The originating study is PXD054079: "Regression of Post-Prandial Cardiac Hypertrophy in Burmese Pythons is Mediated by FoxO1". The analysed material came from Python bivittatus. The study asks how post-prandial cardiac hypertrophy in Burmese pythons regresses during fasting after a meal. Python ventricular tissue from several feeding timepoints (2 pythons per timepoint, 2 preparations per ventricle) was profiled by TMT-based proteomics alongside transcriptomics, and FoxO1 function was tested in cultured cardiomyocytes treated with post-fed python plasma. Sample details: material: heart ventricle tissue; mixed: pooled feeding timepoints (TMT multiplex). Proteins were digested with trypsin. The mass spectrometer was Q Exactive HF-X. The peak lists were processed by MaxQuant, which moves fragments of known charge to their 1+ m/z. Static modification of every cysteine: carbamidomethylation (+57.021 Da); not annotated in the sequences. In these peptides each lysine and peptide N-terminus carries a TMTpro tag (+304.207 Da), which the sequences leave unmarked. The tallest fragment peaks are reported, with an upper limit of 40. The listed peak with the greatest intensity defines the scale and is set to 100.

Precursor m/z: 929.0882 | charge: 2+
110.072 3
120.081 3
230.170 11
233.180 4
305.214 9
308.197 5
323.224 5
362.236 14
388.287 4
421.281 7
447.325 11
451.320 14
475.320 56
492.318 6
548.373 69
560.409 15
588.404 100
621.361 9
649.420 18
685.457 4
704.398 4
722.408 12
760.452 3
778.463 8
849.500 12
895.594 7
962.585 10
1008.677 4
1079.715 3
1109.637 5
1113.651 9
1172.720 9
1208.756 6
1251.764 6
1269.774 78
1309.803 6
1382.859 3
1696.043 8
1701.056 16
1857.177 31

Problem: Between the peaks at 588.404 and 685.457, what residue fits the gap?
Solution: A residue mass of 97.053, that of proline (P), matches the observed gap of 97.053.

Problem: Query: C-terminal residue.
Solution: Lysine, i.e. K.

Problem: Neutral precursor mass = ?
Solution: Multiplying (m/z − 1.00728) by 2 gives a neutral mass of 1856.162 Da.

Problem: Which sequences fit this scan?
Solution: GLLPPILAETPK (prob. 99%)

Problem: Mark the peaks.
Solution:
305.214 → whole tag
308.197 → int. LPP
362.236 → b1
421.281 → int. LLPP
447.325 → a2
451.320 → y1
475.320 → b2
492.318 → int. PPILA
548.373 → y2
560.409 → a3
588.404 → b3
621.361 → int. PPILAE
649.420 → y3
685.457 → b4
760.452 → y4-H2O
778.463 → y4
849.500 → y5
895.594 → b6
962.585 → y6
1008.677 → b7
1079.715 → b8
1172.720 → y8
1208.756 → b9
1251.764 → y9-H2O
1269.774 → y9
1309.803 → b10
1382.859 → y10
1857.177 → prec